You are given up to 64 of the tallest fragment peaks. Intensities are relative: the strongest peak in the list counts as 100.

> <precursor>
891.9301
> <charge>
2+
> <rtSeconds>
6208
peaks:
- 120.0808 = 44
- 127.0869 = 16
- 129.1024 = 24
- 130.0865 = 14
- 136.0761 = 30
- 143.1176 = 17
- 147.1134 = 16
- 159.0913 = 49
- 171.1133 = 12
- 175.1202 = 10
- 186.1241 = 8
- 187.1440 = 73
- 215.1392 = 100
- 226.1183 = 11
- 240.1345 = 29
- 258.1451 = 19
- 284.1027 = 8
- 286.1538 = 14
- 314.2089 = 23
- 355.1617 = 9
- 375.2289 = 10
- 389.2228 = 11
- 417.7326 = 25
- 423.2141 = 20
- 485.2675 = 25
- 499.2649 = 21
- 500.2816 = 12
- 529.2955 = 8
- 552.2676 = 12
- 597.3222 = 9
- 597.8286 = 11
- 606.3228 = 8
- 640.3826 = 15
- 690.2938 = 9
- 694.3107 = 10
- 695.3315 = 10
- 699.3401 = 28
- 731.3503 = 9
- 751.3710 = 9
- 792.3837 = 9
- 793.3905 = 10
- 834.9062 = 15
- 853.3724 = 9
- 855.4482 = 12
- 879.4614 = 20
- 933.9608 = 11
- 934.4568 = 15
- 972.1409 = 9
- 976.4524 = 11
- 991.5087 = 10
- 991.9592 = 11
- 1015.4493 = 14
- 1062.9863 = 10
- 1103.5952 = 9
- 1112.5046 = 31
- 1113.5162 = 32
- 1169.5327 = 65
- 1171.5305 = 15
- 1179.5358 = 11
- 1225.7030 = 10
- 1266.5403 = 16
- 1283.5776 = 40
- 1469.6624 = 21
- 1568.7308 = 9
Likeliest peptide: TIVWNGPC[Carbamidomethyl]GVFEFEK (very high, 99%)
Formula: C83H119N19O23S | Precursor mass error: +0.5 ppm | Share of listed intensity explained: 55% | Bonds covered: 9 of 14 | Observed mass: 1781.846 Da | Order not fixed by the main ion series: T1-I2, C8-V10, E12-E14
Matched peaks:
imm(F) 120.08
y1-18 129.10
y1-17 130.09
y1 147.11
imm(W) 159.09
a2 187.14
b2 215.14
y2-18 258.15
int(VW) 286.15
b3 314.21
b4 500.28
y4 552.27
int(PC[Carbamidomethyl]GVFE) 690.29
y5 699.34
b7-17 751.37
y8 1015.45
y9 1112.50
y9 iso1 1113.52
y10 1169.53
y11-17 1266.54
y11 1283.58
y12 1469.66
y13 1568.73

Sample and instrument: The proteins underwent trypsin digestion. Source instrument: Q Exactive HF.